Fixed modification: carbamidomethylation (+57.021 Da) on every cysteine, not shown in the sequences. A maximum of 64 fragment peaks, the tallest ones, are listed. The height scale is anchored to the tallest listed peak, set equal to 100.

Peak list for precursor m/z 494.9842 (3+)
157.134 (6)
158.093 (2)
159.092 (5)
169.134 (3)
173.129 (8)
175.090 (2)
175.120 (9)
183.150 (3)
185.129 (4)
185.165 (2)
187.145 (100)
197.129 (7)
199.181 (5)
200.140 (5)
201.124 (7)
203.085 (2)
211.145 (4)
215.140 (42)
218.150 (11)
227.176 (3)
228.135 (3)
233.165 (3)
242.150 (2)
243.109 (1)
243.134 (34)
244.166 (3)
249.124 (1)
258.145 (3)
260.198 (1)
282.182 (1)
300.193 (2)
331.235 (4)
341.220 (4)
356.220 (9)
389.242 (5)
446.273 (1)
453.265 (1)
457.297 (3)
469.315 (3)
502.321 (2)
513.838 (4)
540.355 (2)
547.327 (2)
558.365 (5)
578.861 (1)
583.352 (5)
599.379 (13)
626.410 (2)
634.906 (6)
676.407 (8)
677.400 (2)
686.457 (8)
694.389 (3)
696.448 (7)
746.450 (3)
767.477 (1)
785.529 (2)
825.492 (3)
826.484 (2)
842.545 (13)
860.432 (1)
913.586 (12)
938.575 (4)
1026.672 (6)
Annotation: 187.145: a2; 215.140: b2; 243.134: LE internal; 842.545: y8; 913.586: y9; 218.150: y2; 356.220: ILE internal; 686.457: y6; 201.124: y2-NH3; 197.129: b2-H2O; 157.134: LA-CO internal; 634.906: y12^2; 1026.672: y10; 199.181: IL-CO internal; 558.365: y5; 200.140: y2-H2O; 331.235: y3; 513.838: y10^2; 185.129: LA internal; 341.220: NIL internal; 469.315: KNIL internal; 457.297: y9^2; 227.176: IL internal; 228.135: NI internal; 242.150: LAG internal; 785.529: y7
Top candidate: TILELAGVKNILAK (high, 99%)
Modified residues: none
Chemical formula: C68H123N17O19
Theoretical neutral mass: 1481.9181 Da
Matched intensity: 71%
Cleavages seen: 9 of 13
Observed mass: 1481.931 Da

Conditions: Digested with trypsin. Note that the instrument was Q Exactive.